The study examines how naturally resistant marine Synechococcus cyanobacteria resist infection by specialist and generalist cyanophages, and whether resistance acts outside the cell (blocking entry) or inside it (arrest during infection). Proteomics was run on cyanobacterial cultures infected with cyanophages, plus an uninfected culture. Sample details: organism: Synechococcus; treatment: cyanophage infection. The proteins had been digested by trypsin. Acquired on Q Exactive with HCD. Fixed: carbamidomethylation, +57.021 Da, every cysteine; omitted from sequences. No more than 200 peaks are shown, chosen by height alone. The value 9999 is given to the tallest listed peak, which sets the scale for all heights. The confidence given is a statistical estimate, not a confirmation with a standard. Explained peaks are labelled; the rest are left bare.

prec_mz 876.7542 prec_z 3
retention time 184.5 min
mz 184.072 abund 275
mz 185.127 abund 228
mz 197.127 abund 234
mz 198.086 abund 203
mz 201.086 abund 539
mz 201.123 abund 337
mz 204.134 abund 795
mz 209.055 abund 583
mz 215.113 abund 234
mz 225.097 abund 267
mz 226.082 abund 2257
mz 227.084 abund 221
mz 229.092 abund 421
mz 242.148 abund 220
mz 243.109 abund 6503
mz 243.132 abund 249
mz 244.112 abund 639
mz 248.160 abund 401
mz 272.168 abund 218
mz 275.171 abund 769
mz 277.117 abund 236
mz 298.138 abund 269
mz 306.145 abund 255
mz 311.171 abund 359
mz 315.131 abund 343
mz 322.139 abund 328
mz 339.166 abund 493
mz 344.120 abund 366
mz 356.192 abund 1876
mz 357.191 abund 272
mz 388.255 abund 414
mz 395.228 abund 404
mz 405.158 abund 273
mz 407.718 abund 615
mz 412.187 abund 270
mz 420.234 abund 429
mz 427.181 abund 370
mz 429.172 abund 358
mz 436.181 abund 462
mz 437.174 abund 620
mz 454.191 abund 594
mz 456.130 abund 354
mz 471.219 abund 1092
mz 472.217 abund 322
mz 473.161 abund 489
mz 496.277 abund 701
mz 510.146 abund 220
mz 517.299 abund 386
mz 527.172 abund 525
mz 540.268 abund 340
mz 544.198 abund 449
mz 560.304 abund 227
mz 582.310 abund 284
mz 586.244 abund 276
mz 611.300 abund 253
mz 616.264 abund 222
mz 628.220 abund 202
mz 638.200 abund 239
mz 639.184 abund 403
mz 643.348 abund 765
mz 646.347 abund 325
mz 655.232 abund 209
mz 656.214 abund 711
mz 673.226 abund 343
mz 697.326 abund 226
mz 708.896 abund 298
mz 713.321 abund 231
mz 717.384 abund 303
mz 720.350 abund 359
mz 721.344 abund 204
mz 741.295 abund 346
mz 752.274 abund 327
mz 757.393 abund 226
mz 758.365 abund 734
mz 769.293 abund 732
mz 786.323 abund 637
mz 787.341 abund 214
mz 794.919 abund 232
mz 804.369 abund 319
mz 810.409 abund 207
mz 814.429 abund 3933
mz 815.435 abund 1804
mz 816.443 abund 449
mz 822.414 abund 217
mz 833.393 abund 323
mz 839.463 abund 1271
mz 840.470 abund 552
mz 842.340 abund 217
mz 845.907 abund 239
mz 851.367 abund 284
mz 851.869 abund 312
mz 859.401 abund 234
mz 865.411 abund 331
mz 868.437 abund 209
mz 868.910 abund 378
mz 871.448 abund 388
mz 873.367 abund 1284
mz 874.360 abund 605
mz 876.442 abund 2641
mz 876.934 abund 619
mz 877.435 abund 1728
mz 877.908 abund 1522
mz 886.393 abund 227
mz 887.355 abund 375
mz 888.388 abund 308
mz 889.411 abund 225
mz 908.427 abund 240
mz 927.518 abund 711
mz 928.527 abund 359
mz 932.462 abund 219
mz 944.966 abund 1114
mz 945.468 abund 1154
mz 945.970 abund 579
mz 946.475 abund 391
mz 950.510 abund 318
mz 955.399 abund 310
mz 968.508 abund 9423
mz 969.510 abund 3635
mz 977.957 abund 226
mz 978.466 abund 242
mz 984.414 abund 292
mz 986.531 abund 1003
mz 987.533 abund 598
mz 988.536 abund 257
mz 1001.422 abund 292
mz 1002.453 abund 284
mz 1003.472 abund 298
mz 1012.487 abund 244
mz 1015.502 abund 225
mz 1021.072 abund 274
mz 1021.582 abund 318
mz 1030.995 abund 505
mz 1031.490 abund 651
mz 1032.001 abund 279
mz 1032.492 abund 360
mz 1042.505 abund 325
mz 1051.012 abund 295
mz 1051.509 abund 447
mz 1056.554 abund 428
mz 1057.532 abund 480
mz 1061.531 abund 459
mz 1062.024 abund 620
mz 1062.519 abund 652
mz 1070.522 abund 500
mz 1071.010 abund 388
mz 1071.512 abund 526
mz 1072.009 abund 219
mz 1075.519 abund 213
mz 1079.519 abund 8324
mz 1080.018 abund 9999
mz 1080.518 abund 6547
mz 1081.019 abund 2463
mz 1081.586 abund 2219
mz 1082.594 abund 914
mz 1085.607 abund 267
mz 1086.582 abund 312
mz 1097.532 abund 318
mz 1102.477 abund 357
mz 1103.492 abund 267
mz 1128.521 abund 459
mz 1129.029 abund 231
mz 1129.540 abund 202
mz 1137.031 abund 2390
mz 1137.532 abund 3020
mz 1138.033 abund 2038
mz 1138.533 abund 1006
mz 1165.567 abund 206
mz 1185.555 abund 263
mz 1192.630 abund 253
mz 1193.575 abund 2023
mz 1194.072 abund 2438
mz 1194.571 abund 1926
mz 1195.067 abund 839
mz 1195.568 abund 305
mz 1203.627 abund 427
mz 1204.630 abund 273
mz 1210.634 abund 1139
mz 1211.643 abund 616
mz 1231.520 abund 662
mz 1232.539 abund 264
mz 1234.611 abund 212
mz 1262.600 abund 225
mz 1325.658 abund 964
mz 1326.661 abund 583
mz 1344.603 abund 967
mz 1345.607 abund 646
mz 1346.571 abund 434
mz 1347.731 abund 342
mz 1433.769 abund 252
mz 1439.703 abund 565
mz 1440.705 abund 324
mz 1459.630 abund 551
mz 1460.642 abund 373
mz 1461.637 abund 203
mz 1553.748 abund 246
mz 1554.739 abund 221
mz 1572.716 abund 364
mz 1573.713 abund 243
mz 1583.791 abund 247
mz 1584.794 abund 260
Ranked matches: not identified
Observed mass: 2627.241 Da